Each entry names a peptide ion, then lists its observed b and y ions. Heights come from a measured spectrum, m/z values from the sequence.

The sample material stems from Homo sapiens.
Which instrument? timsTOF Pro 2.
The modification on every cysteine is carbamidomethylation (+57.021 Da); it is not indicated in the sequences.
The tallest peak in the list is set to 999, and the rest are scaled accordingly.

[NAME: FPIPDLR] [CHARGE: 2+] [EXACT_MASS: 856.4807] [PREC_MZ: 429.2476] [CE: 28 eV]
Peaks
245.128 (int. 728) (b(2)+)
288.203 (int. 589) (y(2)+)
403.230 (int. 806) (y(3)+)
500.283 (int. 999) (y(4)+)
613.367 (int. 535) (y(5)+)
710.420 (int. 571) (y(6)+)

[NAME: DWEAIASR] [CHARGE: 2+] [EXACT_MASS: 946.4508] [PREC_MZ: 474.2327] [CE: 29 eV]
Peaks
262.151 (int. 244) (y(2)+)
302.114 (int. 225) (b(2)+)
333.188 (int. 367) (y(3)+)
431.156 (int. 280) (b(3)+)
446.272 (int. 475) (y(4)+)
502.193 (int. 200) (b(4)+)
517.309 (int. 999) (y(5)+)
646.352 (int. 546) (y(6)+)

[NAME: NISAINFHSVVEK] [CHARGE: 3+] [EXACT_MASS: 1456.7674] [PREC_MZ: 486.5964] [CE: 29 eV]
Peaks
228.134 (int. 204) (b(2)+)
276.155 (int. 249) (y(2)+)
349.695 (int. 478) (y(6)++)
375.224 (int. 284) (y(3)+)
386.203 (int. 396) (b(4)+)
423.229 (int. 202) (y(7)++)
474.292 (int. 159) (y(4)+)
480.251 (int. 578) (y(8)++)
536.793 (int. 405) (y(9)++)
542.283 (int. 100) (b(10)++)
561.324 (int. 784) (y(5)+)
572.311 (int. 415) (y(10)++)
615.828 (int. 877) (y(11)++)
656.338 (int. 202) (b(12)++)
672.370 (int. 217) (y(12)++)
698.383 (int. 999) (y(6)+)
845.452 (int. 564) (y(7)+)
959.495 (int. 541) (y(8)+)
1072.579 (int. 198) (y(9)+)
1083.558 (int. 229) (b(10)+)

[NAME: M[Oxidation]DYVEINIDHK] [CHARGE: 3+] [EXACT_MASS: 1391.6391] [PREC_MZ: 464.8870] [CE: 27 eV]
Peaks
263.070 (int. 538) (b(2)+)
284.172 (int. 541) (y(2)+)
370.208 (int. 696) (y(6)++)
399.199 (int. 416) (y(3)+)
426.133 (int. 647) (b(3)+)
484.264 (int. 598) (y(8)++)
512.283 (int. 999) (y(4)+)
525.201 (int. 799) (b(4)+)
626.326 (int. 768) (y(5)+)
654.244 (int. 553) (b(5)+)
739.410 (int. 549) (y(6)+)
868.452 (int. 579) (y(7)+)
967.521 (int. 257) (y(8)+)

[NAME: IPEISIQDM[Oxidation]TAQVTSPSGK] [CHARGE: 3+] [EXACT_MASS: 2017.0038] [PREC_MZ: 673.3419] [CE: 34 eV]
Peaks
388.219 (int. 681) (y(4)+)
453.271 (int. 609) (b(4)+)
475.251 (int. 973) (y(5)+)
540.303 (int. 853) (b(5)+)
576.299 (int. 656) (y(6)+)
653.387 (int. 650) (b(6)+)
675.367 (int. 759) (y(7)+)
783.377 (int. 448) (y(15)++)
803.426 (int. 999) (y(8)+)
874.463 (int. 661) (y(9)+)
896.472 (int. 473) (b(8)+)
975.511 (int. 630) (y(10)+)